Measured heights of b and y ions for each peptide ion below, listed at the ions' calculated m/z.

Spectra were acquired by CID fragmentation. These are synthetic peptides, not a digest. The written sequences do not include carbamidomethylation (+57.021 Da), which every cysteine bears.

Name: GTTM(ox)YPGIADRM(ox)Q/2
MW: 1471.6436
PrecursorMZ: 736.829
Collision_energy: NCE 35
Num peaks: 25
294.112 20 y2
407.159 30 b4
450.213 70 y3
452.221 20 y8^2+
533.753 70 y9^2+
565.240 140 y4
570.223 190 b5
590.277 140 b11^2+
607.271 80 y10^2+
636.277 300 y5
657.794 220 y11^2+
663.794 180 b12^2+
667.276 50 b6
708.318 40 y12^2+
724.297 20 b7
749.361 30 y6
806.383 60 y7
837.381 190 b8
903.435 999 y8
908.418 70 b9
1023.445 40 b10
1066.499 180 y9
1179.546 40 b11
1213.534 20 y10
1326.582 20 b12

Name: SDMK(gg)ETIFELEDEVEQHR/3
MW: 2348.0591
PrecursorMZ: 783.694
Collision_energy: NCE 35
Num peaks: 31
312.178 44 y2
334.107 15 b3
334.677 15 y5^2+
399.199 44 y6^2+
440.236 73 y3
456.712 29 y7^2+
521.233 29 y8^2+
569.279 162 y4
576.245 103 b4
577.775 73 y9^2+
642.297 44 y10^2+
668.347 103 y5
705.287 88 b5
719.332 29 b11^2+
772.373 162 y12^2+
797.390 73 y6
806.335 29 b6
822.897 250 y13^2+
887.418 999 y14^2+
890.901 15 b14^2+
912.417 162 y7
919.419 73 b7
1008.487 206 y15^2+
1041.460 88 y8
1066.487 29 b8
1074.007 44 y16^2+
1087.981 44 b17^2+
1154.544 44 y9
1195.530 29 b9
1283.586 15 y10
1308.614 15 b10

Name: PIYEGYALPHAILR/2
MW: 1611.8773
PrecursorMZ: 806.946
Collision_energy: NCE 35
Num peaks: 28
288.203 30 y2
374.207 50 b3
401.287 30 y3
472.324 40 y4
503.250 80 b4
527.314 10 y9^2+
555.825 40 y10^2+
560.271 40 b5
606.806 20 b11^2+
609.383 30 y5
620.346 20 y11^2+
701.878 300 y12^2+
706.436 999 y6
719.890 10 b13^2+
723.335 90 b6
758.420 40 y13^2+
794.372 100 b7
819.520 280 y7
890.557 370 y8
907.456 230 b8
1053.620 120 y9
1110.642 310 y10
1141.568 30 b10
1212.605 40 b11
1239.684 120 y11
1325.689 40 b12
1402.748 100 y12
1438.773 30 b13

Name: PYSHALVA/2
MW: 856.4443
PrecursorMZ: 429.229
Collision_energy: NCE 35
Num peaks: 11
189.123 100 y2
261.123 20 b2
278.629 10 b5^2+
335.171 340 b6^2+
373.245 10 y4
384.706 999 b7^2+
485.214 20 b4
556.251 50 b5
597.336 30 y6
669.336 260 b6
768.404 60 b7

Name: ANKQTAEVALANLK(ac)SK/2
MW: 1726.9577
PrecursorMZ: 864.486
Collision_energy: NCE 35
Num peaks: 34
314.182 40 b3
404.250 120 y3
442.241 150 b4
443.771 10 y8^2+
493.306 10 y9^2+
513.783 20 b10^2+
517.334 120 y4
543.289 70 b5
557.827 20 y10^2+
614.326 160 b6
631.377 450 y5
662.865 20 b13^2+
702.414 619 y6
707.899 50 y13^2+
743.368 150 b7
747.917 30 b14^2+
771.946 509 y14^2+
791.433 70 b15^2+
815.499 599 y7
828.968 70 y15^2+
842.437 460 b8
886.536 999 y8
913.474 250 b9
985.604 529 y9
1026.558 360 b10
1097.595 320 b11
1114.647 549 y10
1185.684 440 y11
1211.638 70 b12
1286.731 589 y12
1324.722 100 b13
1414.790 320 y13
1494.828 120 b14
1581.859 20 b15